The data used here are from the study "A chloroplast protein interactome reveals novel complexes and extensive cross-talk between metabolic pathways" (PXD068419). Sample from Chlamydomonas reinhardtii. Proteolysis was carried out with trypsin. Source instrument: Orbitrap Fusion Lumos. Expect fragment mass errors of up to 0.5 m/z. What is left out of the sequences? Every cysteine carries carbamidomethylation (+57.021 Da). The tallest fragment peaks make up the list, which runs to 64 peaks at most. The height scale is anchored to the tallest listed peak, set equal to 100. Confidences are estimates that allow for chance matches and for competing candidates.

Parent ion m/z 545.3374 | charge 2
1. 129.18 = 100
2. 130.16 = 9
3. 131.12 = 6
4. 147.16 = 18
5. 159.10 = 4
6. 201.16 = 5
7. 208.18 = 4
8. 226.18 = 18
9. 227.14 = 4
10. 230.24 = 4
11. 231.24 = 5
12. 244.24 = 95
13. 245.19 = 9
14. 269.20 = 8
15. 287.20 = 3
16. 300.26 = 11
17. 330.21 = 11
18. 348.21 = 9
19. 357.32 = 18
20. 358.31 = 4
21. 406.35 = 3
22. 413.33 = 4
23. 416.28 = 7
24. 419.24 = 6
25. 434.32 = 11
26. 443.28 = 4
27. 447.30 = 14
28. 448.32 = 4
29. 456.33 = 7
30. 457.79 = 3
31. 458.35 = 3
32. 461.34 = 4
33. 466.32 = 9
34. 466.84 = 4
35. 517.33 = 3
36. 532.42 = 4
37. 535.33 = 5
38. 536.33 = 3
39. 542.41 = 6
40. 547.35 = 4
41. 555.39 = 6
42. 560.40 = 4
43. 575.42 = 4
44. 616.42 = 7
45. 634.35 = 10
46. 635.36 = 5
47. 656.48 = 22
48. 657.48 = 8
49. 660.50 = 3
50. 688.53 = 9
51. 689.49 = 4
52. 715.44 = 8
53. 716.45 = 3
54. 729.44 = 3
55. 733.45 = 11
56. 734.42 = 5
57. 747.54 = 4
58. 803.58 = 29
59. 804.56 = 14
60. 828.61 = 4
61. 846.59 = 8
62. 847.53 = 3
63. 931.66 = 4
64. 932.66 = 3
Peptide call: GTKFTVVLPK
Confidence in the match: confident, 99%
Formula: C52H88N12O13; Intensity explained: 72%; Bonds covered: 8 of 9; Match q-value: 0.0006; Neutral mass: 1088.660 Da; Order not shown by the fragments: G1-T2
Fragment annotation: 129.18: y1-H2O, 147.16: y1, 159.10: b2, 226.18: y2-H2O, 244.24: y2, 269.20: b3-H2O, 287.20: b3, 357.32: y3, 358.31: y3 M+1, 406.35: a4, 416.28: b4-H2O, 434.32: b4, 456.33: y4, 466.32: y8 2+, 517.33: b5-H2O, 535.33: b5, 555.39: y5, 616.42: b6-H2O, 634.35: b6, 635.36: b6 M+1, 656.48: y6, 657.48: y6 M+1, 715.44: b7-H2O, 733.45: b7, 734.42: b7 M+1, 803.58: y7, 804.56: y7 M+1, 828.61: b8-H2O, 846.59: b8, 847.53: b8 M+1, 931.66: y8